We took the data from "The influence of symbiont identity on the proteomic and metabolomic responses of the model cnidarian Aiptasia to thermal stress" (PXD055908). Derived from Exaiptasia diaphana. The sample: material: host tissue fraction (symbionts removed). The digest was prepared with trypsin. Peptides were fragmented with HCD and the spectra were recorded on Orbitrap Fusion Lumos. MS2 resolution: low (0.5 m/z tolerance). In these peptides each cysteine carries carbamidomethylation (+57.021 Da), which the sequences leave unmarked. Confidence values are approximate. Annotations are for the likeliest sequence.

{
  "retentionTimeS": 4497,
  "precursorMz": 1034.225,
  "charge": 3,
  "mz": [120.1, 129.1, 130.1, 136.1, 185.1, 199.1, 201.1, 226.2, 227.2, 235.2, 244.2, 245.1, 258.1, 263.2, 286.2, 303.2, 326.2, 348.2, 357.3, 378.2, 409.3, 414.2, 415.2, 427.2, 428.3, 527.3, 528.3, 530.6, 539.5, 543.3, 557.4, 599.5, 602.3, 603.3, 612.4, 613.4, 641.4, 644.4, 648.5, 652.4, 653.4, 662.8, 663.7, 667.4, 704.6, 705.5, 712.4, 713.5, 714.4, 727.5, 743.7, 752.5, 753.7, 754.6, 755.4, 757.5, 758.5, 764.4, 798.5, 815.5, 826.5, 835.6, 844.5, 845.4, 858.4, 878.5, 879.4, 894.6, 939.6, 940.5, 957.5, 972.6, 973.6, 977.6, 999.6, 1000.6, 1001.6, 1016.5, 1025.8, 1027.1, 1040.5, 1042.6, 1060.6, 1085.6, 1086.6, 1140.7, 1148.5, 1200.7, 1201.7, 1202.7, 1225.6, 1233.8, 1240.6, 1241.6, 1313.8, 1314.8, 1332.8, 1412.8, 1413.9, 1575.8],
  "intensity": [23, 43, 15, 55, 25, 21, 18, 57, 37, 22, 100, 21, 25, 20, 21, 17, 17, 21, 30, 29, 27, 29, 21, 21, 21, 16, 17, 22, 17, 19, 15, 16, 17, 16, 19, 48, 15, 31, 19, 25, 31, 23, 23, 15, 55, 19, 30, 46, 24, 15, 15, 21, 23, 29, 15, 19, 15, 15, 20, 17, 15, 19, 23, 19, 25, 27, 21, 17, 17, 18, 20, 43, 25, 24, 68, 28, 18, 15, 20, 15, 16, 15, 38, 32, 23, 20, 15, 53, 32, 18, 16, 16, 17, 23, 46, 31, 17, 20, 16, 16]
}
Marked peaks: 129.1 y1-H2O, 136.1 imm(Y), 185.1 b2, 226.2 y2-H2O, 244.2 y2, 348.2 b3, 357.3 y3, 428.3 y4, 543.3 y5, 613.4 b12^2+, 644.4 y6, 653.4 b6-NH3, 704.6 b14-H2O^2+, 713.5 b14^2+, 727.5 b7, 757.5 y7, 835.6 b16-H2O^2+, 844.5 b16^2+, 858.4 y8, 973.6 y9, 999.6 b10, 1000.6 b10 M+1, 1086.6 y10, 1201.7 y11, 1202.7 y11 M+1, 1225.6 b12, 1314.8 y12, 1413.9 y13
Best candidate: IAYPKPGTGNPEVTVYVIDLDTLTDALPK
Conf.: 0.90
Alternatives: none
Modified residues: none
Calculated mass: 3099.6380 Da
Share of listed intensity explained: 38%
Cleavages seen: 18 of 28
Precursor neutral mass: 3099.653 Da